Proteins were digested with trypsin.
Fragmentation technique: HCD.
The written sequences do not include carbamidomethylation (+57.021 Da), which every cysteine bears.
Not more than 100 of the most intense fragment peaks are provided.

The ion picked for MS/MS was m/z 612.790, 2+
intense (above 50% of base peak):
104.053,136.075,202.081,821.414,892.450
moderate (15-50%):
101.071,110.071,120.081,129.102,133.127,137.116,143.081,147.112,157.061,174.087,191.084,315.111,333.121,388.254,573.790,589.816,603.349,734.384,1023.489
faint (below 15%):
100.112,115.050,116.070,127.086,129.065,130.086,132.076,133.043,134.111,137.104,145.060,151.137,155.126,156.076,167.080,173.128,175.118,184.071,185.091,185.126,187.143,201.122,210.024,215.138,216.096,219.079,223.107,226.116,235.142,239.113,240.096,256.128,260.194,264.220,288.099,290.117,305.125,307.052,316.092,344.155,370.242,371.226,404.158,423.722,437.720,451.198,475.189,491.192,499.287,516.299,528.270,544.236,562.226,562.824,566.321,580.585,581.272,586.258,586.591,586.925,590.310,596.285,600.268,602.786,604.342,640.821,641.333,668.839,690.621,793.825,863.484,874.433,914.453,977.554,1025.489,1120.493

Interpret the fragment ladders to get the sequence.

The precursor at m/z 612.790 with charge 2+ has a neutral mass of 1223.565 Da.

y series, read from the C-terminus, starting from water plus a proton (19.018):
y1 147.112: +128.094 = K
y2 260.194: +113.082 = L/I
y3 388.254: +128.060 = Q
y5 603.349: +215.095 = a gap that may be N + T, or Q + S (this step gives no order)
y6 734.384: +131.035 = M
y7 821.414: +87.030 = S
y8 892.450: +71.036 = A
y9 1023.489: +131.039 = M
The gap from the last y ion to the whole peptide (MH+) is 201.08, which corresponds to a gap that may be N + S (this step gives no order)

Starting from a proton (1.007), the b series reads from the N-terminus:
b2 202.081: +201.074 = a gap that may be N + S (this step gives no order)
b3 333.121: +131.040 = M
b4 404.158: +71.037 = A
b5 491.192: +87.034 = S

Putting the steps together: {201.074}MASM{215.095}QLK. This is not a full sequence. Any L could be I.

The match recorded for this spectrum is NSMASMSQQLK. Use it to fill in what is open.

NS weighs 201.075, for the gap of 201.074.
SQ weighs 215.091, for the gap of 215.095.
Whole peptide: calculated 1223.564 Da, measured 1223.565.

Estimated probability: 99%
What each peak is:
y1+: 147.112
y2+: 260.194
y3+: 388.254
y5+: 603.349
y6+: 734.384
y7+: 821.414
y8+: 892.450
y9+: 1023.489
b2+: 202.081
b3+: 333.121
b4+: 404.158
b5+: 491.192
y1-H2O+: 129.102
y1-NH3+: 130.086
y3-H2O+: 370.242
y3-NH3+: 371.226
y4-NH3+: 499.287
y8-H2O+: 874.433
y8-H2O++: 437.720
b2-H2O+: 184.071
b3-H2O+: 315.111
b3-NH3+: 316.092
a2+: 174.087
a3+: 305.125
SM-CO internal: 191.084
SQ internal: 216.096
SM internal: 219.079
SMA internal: 290.117
SQQ internal: 344.155
Q immonium: 101.071
M immonium: 104.053